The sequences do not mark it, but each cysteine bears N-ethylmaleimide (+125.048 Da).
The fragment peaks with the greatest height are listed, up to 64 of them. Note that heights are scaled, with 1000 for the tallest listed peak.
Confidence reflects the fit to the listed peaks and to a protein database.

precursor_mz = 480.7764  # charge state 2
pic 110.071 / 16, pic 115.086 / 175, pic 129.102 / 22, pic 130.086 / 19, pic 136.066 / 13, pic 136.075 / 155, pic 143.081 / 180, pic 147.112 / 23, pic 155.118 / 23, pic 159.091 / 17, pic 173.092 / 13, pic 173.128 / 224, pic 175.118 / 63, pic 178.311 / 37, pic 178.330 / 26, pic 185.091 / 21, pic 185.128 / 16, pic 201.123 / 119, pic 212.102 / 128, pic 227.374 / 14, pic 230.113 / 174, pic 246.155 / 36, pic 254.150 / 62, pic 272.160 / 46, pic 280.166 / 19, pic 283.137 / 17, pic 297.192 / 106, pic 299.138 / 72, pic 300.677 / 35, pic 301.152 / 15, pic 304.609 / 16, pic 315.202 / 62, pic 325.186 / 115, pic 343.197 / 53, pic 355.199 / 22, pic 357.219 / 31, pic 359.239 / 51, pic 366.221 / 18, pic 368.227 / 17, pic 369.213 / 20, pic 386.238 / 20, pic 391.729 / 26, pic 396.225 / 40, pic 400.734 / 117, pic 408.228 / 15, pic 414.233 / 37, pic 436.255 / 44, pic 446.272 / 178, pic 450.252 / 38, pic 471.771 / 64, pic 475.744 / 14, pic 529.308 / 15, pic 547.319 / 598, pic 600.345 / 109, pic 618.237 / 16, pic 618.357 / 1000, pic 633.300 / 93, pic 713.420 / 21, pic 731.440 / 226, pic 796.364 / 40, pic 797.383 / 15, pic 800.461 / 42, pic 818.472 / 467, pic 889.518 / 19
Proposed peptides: {"AASLATSIAR": "confident"}
Elemental formula: C40H73N13O14; Calculated mass: 959.5400 Da; Mass error: -1.8 ppm; Matched intensity: 82%; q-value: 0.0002
Peak assignments:
- 115.086: a2
- 143.081: b2
- 173.092: internal AT
- 173.128: internal SL-CO
- 175.118: y1
- 185.128: internal LA
- 201.123: internal SL
- 212.102: b3-H2O
- 230.113: b3
- 246.155: y2
- 254.150: internal ASL-H2O
- 272.160: internal ASL
- 300.677: y6-H2O(2+)
- 315.202: a4
- 325.186: b4-H2O
- 343.197: b4
- 357.219: y7-H2O(2+)
- 359.239: y3
- 366.221: y7(2+)
- 386.238: a5
- 396.225: b5-H2O
- 400.734: y8-H2O(2+)
- 414.233: b5
- 436.255: y9-H2O(2+)
- 446.272: y4
- 471.771: precursor-H2O(2+)
- 529.308: y5-H2O
- 547.319: y5
- 600.345: y6-H2O
- 618.357: y6
- 731.440: y7
- 800.461: y8-H2O
- 818.472: y8

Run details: Species in the dataset: Yarrowia lipolytica and Rhodotorula toruloides. The sample: strain: IFO0880; material: cells; method: label-free data-dependent acquisition, Orbitrap Fusion Lumos. Protease used: trypsin. Fragmentation | HCD.